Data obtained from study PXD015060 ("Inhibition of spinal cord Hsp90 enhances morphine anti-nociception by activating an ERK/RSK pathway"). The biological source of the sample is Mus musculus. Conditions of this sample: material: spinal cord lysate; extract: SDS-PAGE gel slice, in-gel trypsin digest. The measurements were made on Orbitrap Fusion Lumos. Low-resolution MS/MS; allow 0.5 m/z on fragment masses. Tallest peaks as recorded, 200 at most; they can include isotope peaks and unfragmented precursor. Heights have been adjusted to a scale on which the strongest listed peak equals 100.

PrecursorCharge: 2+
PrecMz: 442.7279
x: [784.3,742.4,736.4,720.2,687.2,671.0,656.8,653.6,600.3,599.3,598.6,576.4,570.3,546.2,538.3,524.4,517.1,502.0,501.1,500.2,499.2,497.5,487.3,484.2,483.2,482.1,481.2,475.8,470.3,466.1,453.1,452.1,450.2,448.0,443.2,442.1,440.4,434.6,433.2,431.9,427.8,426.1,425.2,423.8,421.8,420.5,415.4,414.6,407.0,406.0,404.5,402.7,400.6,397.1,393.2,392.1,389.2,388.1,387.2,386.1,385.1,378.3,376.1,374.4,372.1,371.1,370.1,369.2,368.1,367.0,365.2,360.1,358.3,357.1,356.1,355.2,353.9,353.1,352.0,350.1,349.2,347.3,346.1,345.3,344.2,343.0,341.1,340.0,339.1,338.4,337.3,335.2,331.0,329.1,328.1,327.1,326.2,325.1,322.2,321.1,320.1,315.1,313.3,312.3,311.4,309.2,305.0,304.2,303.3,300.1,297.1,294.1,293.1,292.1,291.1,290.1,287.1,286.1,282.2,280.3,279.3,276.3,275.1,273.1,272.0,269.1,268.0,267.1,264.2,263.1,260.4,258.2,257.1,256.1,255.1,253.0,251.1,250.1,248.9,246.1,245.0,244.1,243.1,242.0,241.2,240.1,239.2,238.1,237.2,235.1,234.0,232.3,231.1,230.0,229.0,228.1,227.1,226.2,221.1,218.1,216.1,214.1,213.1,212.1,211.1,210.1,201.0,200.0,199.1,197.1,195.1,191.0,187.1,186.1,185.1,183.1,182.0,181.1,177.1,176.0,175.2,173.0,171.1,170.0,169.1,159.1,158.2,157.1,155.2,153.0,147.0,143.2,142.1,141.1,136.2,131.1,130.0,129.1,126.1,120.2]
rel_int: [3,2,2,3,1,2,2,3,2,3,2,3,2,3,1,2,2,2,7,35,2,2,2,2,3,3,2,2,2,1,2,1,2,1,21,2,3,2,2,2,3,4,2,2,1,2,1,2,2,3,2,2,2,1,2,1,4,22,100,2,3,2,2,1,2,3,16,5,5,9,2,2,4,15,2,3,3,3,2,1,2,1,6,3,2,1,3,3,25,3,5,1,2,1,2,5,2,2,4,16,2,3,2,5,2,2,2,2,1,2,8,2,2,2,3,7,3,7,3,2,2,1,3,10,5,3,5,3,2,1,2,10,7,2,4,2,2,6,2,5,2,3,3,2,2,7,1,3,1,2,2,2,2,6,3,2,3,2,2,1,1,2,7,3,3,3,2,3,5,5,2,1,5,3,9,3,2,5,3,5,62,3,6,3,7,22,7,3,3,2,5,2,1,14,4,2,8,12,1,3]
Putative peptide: (-17.03)-QSSVIPDR (prob. 0.99)
Modifications: ammonia loss on the N-terminus; Chemical formula: C37H61N11O14; Mass error: +1.5 ppm; Intensity explained: 34%; Backbone bonds with an ion: 6 of 7; Protein: Pyridoxine-5'-phosphate oxidase (Pnpo, Q91XF0); Position in protein: 174-181
Identified fragments:
171.1,a2+
175.2,y1+
199.1,b2+
258.2,a3+
268.0,b3-H2O+
273.1,y2-NH3+
286.1,b3+
290.1,y2+
357.1,a4+
370.1,y3-NH3+
371.1,y3-NH3+ 13C
387.2,y3+
388.1,y3+ 13C
500.2,y4+
501.1,y4+ 13C